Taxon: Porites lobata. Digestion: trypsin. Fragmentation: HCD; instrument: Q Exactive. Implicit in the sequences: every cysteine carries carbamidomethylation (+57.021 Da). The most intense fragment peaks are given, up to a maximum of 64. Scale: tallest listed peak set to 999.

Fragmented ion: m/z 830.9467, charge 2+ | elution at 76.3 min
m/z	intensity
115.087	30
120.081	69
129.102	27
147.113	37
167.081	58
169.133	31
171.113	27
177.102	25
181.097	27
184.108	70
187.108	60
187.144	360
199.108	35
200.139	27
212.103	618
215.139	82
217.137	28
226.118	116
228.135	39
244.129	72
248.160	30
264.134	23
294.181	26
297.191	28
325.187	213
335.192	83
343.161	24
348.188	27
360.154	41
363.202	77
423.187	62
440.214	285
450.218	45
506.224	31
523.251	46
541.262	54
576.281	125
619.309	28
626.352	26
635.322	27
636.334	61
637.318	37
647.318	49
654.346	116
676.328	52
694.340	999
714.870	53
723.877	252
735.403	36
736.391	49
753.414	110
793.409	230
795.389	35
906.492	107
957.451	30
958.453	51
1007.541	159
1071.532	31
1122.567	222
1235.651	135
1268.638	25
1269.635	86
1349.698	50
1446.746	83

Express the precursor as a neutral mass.
1659.879 Da = 2 × (m/z − 1.00728).

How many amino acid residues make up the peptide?
It contains 15 residues.

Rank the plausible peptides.
TIPNLDTLVPFDSTK (almost certain)

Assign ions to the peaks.
immonium F 120.081, y1-H2O 129.102, y1 147.113, internal PN-CO 184.108, a2 187.144, internal NL-CO 200.139, internal PN 212.103, b2 215.139, internal NL 228.135, y2 248.160, b3-H2O 294.181, internal IPN 325.187, y3 335.192, internal NLD 343.161, internal PFD 360.154, internal PNLD 440.214, y4 450.218, internal PNLDT 541.262, a6 626.352, b6-H2O 636.334, b6-NH3 637.318, b6 654.346, y6-H2O 676.328, y6 694.340, y13-H2O²⁺ 714.870, y13²⁺ 723.877, y7 793.409, y8 906.492, y9 1007.541, y10 1122.567, y11 1235.651, y12 1349.698, y13 1446.746

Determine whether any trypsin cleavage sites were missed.
None present.

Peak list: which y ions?
y1, y2, y3, y4, y6, y7, y8, y9, y10, y11, y12 and y13.